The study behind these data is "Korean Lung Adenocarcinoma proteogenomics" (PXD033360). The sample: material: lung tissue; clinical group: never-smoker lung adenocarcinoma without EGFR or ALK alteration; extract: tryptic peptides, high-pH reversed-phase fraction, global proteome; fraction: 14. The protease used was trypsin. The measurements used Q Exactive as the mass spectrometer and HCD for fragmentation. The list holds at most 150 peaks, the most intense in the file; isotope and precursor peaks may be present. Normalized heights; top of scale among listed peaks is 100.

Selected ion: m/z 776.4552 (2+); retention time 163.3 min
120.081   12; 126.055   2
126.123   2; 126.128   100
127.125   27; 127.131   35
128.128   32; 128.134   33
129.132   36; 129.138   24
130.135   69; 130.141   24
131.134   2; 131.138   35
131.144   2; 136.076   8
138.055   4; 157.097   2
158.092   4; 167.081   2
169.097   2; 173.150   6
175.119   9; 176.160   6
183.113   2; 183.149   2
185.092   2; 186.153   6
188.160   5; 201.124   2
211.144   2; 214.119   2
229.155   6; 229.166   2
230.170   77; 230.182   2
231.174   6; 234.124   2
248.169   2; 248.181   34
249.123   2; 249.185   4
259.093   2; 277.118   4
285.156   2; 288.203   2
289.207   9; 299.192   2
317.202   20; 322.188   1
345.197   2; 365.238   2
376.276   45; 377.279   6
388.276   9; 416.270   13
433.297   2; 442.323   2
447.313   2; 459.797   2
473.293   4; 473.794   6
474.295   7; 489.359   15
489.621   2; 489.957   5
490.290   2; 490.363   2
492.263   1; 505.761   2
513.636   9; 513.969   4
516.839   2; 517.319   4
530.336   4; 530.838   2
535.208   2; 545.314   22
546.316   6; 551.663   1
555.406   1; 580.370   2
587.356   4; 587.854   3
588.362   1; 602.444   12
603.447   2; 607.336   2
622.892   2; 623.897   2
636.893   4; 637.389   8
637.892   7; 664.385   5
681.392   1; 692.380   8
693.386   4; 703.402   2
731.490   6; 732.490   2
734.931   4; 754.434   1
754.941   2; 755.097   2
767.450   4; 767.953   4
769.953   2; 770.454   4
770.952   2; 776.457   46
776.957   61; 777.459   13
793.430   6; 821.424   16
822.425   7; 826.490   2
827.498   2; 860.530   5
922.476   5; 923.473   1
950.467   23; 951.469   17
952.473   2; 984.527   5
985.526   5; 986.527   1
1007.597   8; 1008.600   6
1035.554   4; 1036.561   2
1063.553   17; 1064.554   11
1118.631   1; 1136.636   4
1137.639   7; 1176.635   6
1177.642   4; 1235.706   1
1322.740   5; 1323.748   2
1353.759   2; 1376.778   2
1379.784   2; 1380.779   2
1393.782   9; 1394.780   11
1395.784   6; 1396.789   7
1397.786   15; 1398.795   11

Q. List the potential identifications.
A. [TMT6plex]-SVEFEELLK[TMT6plex]
How sure: 99%

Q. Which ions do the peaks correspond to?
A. 126.128 -> reporter ion, 230.170 -> cleaved tag, 130.135 -> reporter ion, 776.957 -> precursor(2+)+i, 776.457 -> precursor(2+), 376.276 -> y1, 129.132 -> reporter ion, 127.131 -> reporter ion, 131.138 -> reporter ion, 128.134 -> reporter ion, 128.128 -> reporter ion, 127.125 -> reporter ion, 129.138 -> reporter ion, 130.141 -> reporter ion, 950.467 -> b6, 545.314 -> b3, 317.202 -> b1, 1063.553 -> b7, 951.469 -> b6+i, 821.424 -> b5, 489.359 -> y2, 416.270 -> b2, 777.459 -> precursor(2+)+2i, 120.081 -> imm. F, 602.444 -> y3, 1064.554 -> b7+i, 388.276 -> a2, 289.207 -> a1, 692.380 -> b4, 1007.597 -> y6, 822.425 -> b5+i, 546.316 -> b3+i, 231.174 -> cleaved tag+i, 1176.635 -> b8, 793.430 -> a5, 731.490 -> y4, 377.279 -> y1+i, 1008.600 -> y6+i, 922.476 -> a6, 860.530 -> y5, 664.385 -> a4, 767.953 -> precursor-18(2+)+i, 1136.636 -> y7, 517.319 -> a3, 277.118 -> int. EF, 693.386 -> b4+i, 1177.642 -> b8+i, 1035.554 -> a7, 767.450 -> precursor-18(2+), 603.447 -> y3+i, 732.490 -> y4+i, 952.473 -> b6+2i, 126.123 -> reporter ion, 1036.561 -> a7+i, 535.208 -> int. EFEE, 131.134 -> reporter ion, 259.093 -> int. EE, 249.123 -> int. EF-28, 131.144 -> reporter ion, 923.473 -> a6+i, 1235.706 -> y8, 1118.631 -> y7-18

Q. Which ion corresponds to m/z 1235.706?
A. m/z: 1235.706 | Ion: y8 | Description: the last 8 residues (VEFEELLK), charge 1+